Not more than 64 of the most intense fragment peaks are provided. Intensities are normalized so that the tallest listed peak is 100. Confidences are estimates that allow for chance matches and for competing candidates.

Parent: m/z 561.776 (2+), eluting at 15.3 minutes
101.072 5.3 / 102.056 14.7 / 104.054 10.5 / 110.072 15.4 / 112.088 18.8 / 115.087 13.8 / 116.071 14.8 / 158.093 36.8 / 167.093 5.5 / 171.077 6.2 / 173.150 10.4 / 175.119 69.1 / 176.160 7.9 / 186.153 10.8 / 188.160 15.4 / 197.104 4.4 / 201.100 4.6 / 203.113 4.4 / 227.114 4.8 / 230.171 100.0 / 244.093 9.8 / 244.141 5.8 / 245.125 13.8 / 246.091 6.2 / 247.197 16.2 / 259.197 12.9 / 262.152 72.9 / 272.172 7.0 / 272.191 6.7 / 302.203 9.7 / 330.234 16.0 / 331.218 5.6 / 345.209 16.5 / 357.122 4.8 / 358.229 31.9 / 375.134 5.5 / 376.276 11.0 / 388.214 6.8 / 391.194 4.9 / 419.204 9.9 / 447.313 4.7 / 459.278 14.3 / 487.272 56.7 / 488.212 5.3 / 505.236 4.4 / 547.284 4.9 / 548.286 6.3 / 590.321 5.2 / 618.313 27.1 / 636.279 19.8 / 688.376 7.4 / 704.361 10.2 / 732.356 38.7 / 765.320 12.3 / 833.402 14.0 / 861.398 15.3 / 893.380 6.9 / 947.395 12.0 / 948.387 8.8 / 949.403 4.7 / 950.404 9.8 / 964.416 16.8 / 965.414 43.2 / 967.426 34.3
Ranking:
#1 [TMT6plex]-QEMNESR | 99%
PTMs: a TMT 6/10/11-plex tag on the N-terminus
Protein: Peripherin (Prph, P15331)
Measured neutral mass: 1121.537 Da
Stretches of unproven order: none
Labelled peaks: {"101.072": "imm. Q", "102.056": "imm. E", "104.054": "imm. M", "112.088": "imm. R-17", "158.093": "y_1-17", "175.119": "y_1", "230.171": "whole tag", "244.093": "internal NE", "244.141": "y_2-18", "245.125": "y_2-17", "246.091": "internal MN", "262.152": "y_2", "330.234": "a_1", "357.122": "internal EMN-18", "358.229": "b_1", "375.134": "internal EMN", "391.194": "y_3", "459.278": "a_2", "487.272": "b_2", "488.212": "y_4-17", "505.236": "y_4", "590.321": "a_3", "618.313": "b_3", "636.279": "y_5", "704.361": "a_4", "732.356": "b_4", "765.320": "y_6", "833.402": "a_5", "861.398": "b_5"}

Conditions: Source organism: Mus musculus. Experimental condition: material: skeletal muscle. The proteins underwent trypsin digestion. MS instrument: Q Exactive HF.